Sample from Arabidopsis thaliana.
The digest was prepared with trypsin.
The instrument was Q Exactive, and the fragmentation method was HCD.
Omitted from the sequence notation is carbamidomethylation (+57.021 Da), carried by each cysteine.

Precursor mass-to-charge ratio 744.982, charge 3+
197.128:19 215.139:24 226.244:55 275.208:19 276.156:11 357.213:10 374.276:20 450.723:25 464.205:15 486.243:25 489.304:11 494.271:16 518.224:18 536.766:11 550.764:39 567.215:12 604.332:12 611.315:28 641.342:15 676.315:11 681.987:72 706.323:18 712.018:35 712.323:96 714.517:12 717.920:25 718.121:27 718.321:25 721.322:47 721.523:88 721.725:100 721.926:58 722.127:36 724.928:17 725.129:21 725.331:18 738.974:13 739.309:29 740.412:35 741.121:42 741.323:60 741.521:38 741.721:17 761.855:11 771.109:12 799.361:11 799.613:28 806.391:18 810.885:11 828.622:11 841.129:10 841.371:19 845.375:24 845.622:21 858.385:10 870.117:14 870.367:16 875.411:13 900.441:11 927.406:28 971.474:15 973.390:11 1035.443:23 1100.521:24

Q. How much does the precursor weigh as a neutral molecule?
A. With 1.00728 as the proton mass, (m/z − 1.00728) × 3 = 2231.924 Da.

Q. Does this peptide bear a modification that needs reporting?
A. Affirmative: phosphorylation on S11.

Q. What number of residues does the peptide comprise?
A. Its length is 18 residues.

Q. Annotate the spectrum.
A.
| m/z | ion |
|---|---|
| 275.208 | y2 |
| 374.276 | y3 |
| 489.304 | y4 |
| 604.332 | y5 |
| 806.391 | y7 |
| 973.390 | y8 |
| 567.215 | y9(2+) |
| 357.213 | b3 |
| 494.271 | b4 |
| 641.342 | b5 |
| 740.412 | b6 |
| 900.441 | b7 |
| 450.723 | b7(2+) |
| 971.474 | b8 |
| 486.243 | b8(2+) |
| 1100.521 | b9 |
| 550.764 | b9(2+) |
| 875.411 | y8-H3PO4 |
| 1035.443 | y9-H3PO4 |
| 518.224 | y9-H3PO4(2+) |
| 712.323 | p-H3PO4(3+) |
| 738.974 | p-H2O(3+) |
| 739.309 | p-NH3(3+) |

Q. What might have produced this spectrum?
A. KLDHFVCAECS[Phospho]SDDDVKK (good, 90%); else KLDHFVCAECSS[Phospho]DDDVKK (speculative, 5%)
Localization is not certain.